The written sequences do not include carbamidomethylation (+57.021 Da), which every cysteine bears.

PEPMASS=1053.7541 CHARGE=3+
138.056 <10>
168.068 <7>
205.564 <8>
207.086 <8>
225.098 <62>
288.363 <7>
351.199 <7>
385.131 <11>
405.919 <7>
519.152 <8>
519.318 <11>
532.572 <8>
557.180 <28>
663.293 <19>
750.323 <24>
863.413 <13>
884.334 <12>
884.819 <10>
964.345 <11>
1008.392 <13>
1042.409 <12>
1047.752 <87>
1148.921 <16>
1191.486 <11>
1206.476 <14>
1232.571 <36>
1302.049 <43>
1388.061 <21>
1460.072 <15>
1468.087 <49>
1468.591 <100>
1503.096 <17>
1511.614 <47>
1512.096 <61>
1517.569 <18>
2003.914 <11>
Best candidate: HSCGDGFCSRPNMCTCPSGQISPSCGSR, probability 90%
Modifications: only the fixed ones
Elemental formula: C121H191N43O45S6
Monoisotopic mass: 3158.2303 Da
Precursor error: +3.2 ppm
Matched intensity: 73%
Bond coverage: 9 of 27
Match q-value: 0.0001
Observed mass: 3158.240 Da
Order not shown by the fragments: G4-D5, G6-T15, P17-Q20, P23-R28
Identified fragments: b2-H2O (207.086); b2 (225.098); b3 (385.131); b5 (557.180); y6 (663.293); y7 (750.323); y8 (863.413); b15++ (884.334); b16++ (964.345); precursor-H2O+++ (1047.752); b20++ (1148.921); y21-NH3++ (1191.486); y12 (1232.571); y23++ (1302.049); y25++ (1388.061); y26++ (1468.087); y26++ M+1 (1468.591); y27-NH3++ (1503.096); y27++ (1511.614)

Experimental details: The sample was prepared from Mus musculus. Proteins were subjected to digestion with trypsin. Fragmentation was carried out by HCD, with Q Exactive as the instrument.